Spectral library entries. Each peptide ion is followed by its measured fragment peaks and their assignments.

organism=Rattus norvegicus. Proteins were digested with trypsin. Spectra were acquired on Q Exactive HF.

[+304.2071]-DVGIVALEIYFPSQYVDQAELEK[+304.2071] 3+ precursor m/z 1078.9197
peak 120.081 I=3 [Imm-F]
peak 136.076 I=7 [Imm-Y]
peak 157.133 I=2 [AL-CO internal]
peak 185.128 I=4 [AL internal]
peak 202.118 I=1
peak 215.139 I=1 [LE-CO internal]
peak 230.170 I=2
peak 243.134 I=7 [LE internal]
peak 295.140 I=5 [PSQ-H2O internal]
peak 305.214 I=2 [cleaved tag]
peak 313.151 I=8 [PSQ internal]
peak 314.171 I=6 [ALE internal]
peak 388.289 I=2
peak 413.240 I=2 [VALE internal]
peak 420.241 I=4 [b1+]
peak 429.763 I=2
peak 448.220 I=3
peak 451.320 I=20 [y1+]
peak 460.219 I=1 [FPSQ internal]
peak 476.214 I=8 [PSQY internal]
peak 519.310 I=4 [b2+]
peak 547.287 I=2
peak 562.352 I=2 [y2-H2O+]
peak 575.283 I=4 [PSQYV internal]
peak 576.331 I=6 [b3+]
peak 580.363 I=17 [y2+]
peak 623.282 I=2
peak 661.421 I=4 [a4+]
peak 689.415 I=36 [b4+]
peak 690.310 I=5 [PSQYVD internal]
peak 693.447 I=17 [y3+]
peak 788.484 I=64 [b5+]
peak 804.479 I=3 [y4-H2O+]
peak 818.368 I=3
peak 822.489 I=18 [y4+]
peak 858.518 I=2
peak 859.520 I=100 [b6+]
peak 889.405 I=3
peak 893.526 I=16 [y5+]
peak 972.605 I=49 [b7+]
peak 1004.560 I=5 [y6-NH3+]
peak 1018.449 I=3
peak 1021.585 I=10 [y6+]
peak 1073.653 I=2 [a8+]
peak 1101.648 I=71 [b8+]
peak 1131.532 I=1
peak 1136.612 I=20 [y7+]
peak 1186.737 I=2 [a9+]
peak 1214.732 I=32 [b9+]
peak 1235.681 I=11 [y8+]
peak 1260.574 I=1
peak 1279.605 I=2
peak 1349.801 I=3 [a10+]
peak 1377.796 I=17 [b10+]
peak 1398.744 I=9 [y9+]
peak 1496.870 I=2 [a11+]
peak 1509.779 I=1 [y10-NH3+]
peak 1524.864 I=8 [b11+]
peak 1613.834 I=3 [y11+]
peak 1692.869 I=4 [y12-H2O+]
peak 1710.887 I=23 [y12+]
peak 1857.955 I=6 [y13+]
peak 2140.108 I=2
peak 2157.130 I=5
P(correct): 99%

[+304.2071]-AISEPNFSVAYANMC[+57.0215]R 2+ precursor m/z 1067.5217
peak 138.055 I=10
peak 168.066 I=3
peak 175.119 I=4 [y1+]
peak 186.076 I=2
peak 204.087 I=5
peak 230.170 I=4
peak 232.177 I=1
peak 233.180 I=3
peak 274.092 I=3
peak 305.214 I=5 [cleaved tag]
peak 318.123 I=2 [y2-NH3+]
peak 348.257 I=4 [a1+]
peak 376.252 I=18 [b1+]
peak 424.288 I=3
peak 452.283 I=9
peak 461.341 I=2 [a2+]
peak 467.267 I=1
peak 489.336 I=11 [b2+]
peak 552.346 I=2
peak 563.206 I=2 [y4-NH3+]
peak 576.368 I=7 [b3+]
peak 580.341 I=15
peak 635.385 I=3
peak 651.270 I=3 [y5+]
peak 663.379 I=11
peak 677.415 I=5 [a4+]
peak 687.400 I=3 [b4-H2O+]
peak 705.410 I=19 [b4+]
peak 727.377 I=14
peak 814.332 I=4 [y6+]
peak 875.458 I=17
peak 885.370 I=6 [y7+]
peak 892.485 I=11
peak 916.507 I=3 [b6+]
peak 939.456 I=12
peak 956.483 I=7
peak 975.522 I=14
peak 984.441 I=3 [y8+]
peak 1003.517 I=26
peak 1039.520 I=8
peak 1063.575 I=2 [b7+]
peak 1071.470 I=5 [y9+]
peak 1150.608 I=2 [b8+]
peak 1218.539 I=3 [y10+]
peak 1249.676 I=2 [b9+]
peak 1315.555 I=1 [y11-NH3+]
peak 1320.714 I=3 [b10+]
peak 1332.582 I=2 [y11+]
peak 1412.609 I=2 [y12-NH3+]
peak 1429.636 I=46 [y12+]
peak 1558.680 I=6 [y13+]
peak 1645.710 I=19 [y14+]
peak 1758.794 I=10 [y15+]
peak 1829.830 I=3
peak 1901.865 I=3
peak 1903.875 I=3
peak 1955.879 I=4
peak 1958.886 I=6
peak 1972.898 I=34
peak 1976.911 I=38
peak 2001.902 I=2
peak 2004.901 I=2
peak 2116.014 I=8
peak 2133.027 I=100
P(correct): 99%

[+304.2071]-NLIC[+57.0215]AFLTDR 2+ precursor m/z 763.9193
peak 120.081 I=5 [Imm-F]
peak 158.092 I=2 [y1-NH3+]
peak 175.119 I=21 [y1+]
peak 230.170 I=3
peak 233.180 I=2
peak 273.119 I=2 [y2-NH3+]
peak 290.146 I=1 [y2+]
peak 305.214 I=2 [cleaved tag]
peak 357.727 I=1
peak 374.167 I=2 [y3-NH3+]
peak 379.143 I=2 [C[+57.0215]AF internal]
peak 391.193 I=2 [y3+]
peak 393.245 I=1
peak 419.257 I=7 [b1+]
peak 487.251 I=1 [y4-NH3+]
peak 504.277 I=2 [y4+]
peak 504.346 I=2 [a2+]
peak 532.341 I=7 [b2+]
peak 617.429 I=1 [a3+]
peak 645.425 I=8 [b3+]
peak 651.346 I=2 [y5+]
peak 714.447 I=2
peak 722.383 I=3 [y6+]
peak 741.907 I=2
peak 754.914 I=2 [precursor-H2O++]
peak 805.455 I=6 [b4+]
peak 876.492 I=9 [b5+]
peak 882.413 I=7 [y7+]
peak 995.498 I=6 [y8+]
peak 995.570 I=1 [a6+]
peak 1023.561 I=7 [b6+]
peak 1108.579 I=6 [y9+]
peak 1136.645 I=2 [b7+]
peak 1191.580 I=5
peak 1195.594 I=3
peak 1205.597 I=1
peak 1222.625 I=4
peak 1274.685 I=1
peak 1294.659 I=5
peak 1297.669 I=4
peak 1305.664 I=2
peak 1309.669 I=1
peak 1321.667 I=2
peak 1325.681 I=4
peak 1348.670 I=10
peak 1351.682 I=2
peak 1352.702 I=5
peak 1353.685 I=6
peak 1365.693 I=89
peak 1369.706 I=98
peak 1378.682 I=1
peak 1396.697 I=13
peak 1509.806 I=4
peak 1526.831 I=100 [precursor+]
P(correct): 99%